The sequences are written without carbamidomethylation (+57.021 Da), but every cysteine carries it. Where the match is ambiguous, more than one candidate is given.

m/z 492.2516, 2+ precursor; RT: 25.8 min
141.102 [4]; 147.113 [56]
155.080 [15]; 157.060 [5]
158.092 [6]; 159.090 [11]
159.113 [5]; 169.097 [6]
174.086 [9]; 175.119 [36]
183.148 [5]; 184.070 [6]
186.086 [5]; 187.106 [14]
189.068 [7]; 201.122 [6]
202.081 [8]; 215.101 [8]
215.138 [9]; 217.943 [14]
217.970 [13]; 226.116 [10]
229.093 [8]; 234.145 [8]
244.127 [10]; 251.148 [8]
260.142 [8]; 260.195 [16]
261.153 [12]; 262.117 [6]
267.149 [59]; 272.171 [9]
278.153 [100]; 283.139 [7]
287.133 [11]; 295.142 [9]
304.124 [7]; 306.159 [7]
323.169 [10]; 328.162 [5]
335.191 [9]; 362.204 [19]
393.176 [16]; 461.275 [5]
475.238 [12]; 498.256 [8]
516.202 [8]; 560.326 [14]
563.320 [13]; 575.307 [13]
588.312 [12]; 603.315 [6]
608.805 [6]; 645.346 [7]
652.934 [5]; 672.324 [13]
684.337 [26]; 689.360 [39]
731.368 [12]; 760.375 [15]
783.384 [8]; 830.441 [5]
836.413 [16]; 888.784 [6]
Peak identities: 147.113 (y(1)) | 261.153 (y(2)) | 362.204 (y(3)) | 461.275 (y(4)) | 575.307 (y(5)) | 689.360 (y(6)) | 836.413 (y(7)) | 295.142 (b(2)) | 244.127 (y(2)-NH3) | 672.324 (y(6)-NH3) | 267.149 (a(2)) | 328.162 (int NNV)
Call: FFNNVTNK
How sure: 0.99
Share of listed intensity explained: 30%; Source protein: TBC1 domain family member 8B (TBC1D8B, F1MSJ6)

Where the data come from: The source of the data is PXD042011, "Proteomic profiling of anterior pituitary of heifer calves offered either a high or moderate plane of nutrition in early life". Biological source: Bos taurus. Recorded for this sample: material: anterior pituitary; treatment: high plane of nutrition; time: 21 weeks of age. The proteins had been digested by trypsin. How were the spectra acquired? On Q Exactive HF, using HCD.